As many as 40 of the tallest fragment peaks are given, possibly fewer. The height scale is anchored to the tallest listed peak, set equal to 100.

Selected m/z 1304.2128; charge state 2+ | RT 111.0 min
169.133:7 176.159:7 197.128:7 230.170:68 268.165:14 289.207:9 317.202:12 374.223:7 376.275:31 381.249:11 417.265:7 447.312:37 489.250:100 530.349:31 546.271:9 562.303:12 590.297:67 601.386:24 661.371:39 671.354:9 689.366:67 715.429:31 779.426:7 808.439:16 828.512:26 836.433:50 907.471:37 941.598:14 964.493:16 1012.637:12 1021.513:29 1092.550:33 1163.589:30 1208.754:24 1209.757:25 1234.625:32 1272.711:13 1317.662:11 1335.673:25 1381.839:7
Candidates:
#1 [TMT6plex]-SGDTVFAGGAAATPVALLNAM[Oxidation]AK[TMT6plex] (almost certain, 99%)
Mods: a TMT 6/10/11-plex tag on the N-terminus, oxidation on M21 and a TMT 6/10/11-plex tag on K23 | Formula: C109[13C]8H193N27[15N]2O35S | Theoretical neutral mass: 2606.4144 Da | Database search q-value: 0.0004 | Protein: GM14349p (anon-WO0153538.36, Q9VAC1) | Position in protein: 60-82 | Protein's organism: Drosophila melanogaster | Observed mass: 2606.411 Da | Order taken from the database: P14-L18, N19-M21
Fragment ions: 169.133 (internal PV-CO); 197.128 (internal PV); 230.170 (whole tag); 268.165 (internal PVA); 289.207 (a1); 317.202 (b1); 374.223 (b2); 376.275 (y1); 381.249 (internal PVAL); 447.312 (y2); 489.250 (b3); 530.349 (y3-CH4SO); 562.303 (a4); 590.297 (b4); 601.386 (y4-CH4SO); 661.371 (a5); 671.354 (b5-H2O); 689.366 (b5); 715.429 (y5-CH4SO); 779.426 (y5); 808.439 (a6); 828.512 (y6-CH4SO); 836.433 (b6); 907.471 (b7); 941.598 (y7-CH4SO); 964.493 (b8); 1012.637 (y8-CH4SO); 1021.513 (b9); 1092.550 (b10); 1163.589 (b11); 1208.754 (y10-CH4SO); 1209.757 (y10-CH4SO M+1); 1234.625 (b12); 1317.662 (b13-H2O); 1335.673 (b13)

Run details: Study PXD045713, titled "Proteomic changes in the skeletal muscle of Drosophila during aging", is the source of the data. Sample from Drosophila melanogaster. Sample details: run type: fraction series; strain: w1118; material: thorax (skeletal muscle), male; mixed conditions: age 1 week and 8 weeks; fraction: 8. Digest: trypsin. Instrument and fragmentation method: Orbitrap Fusion, HCD.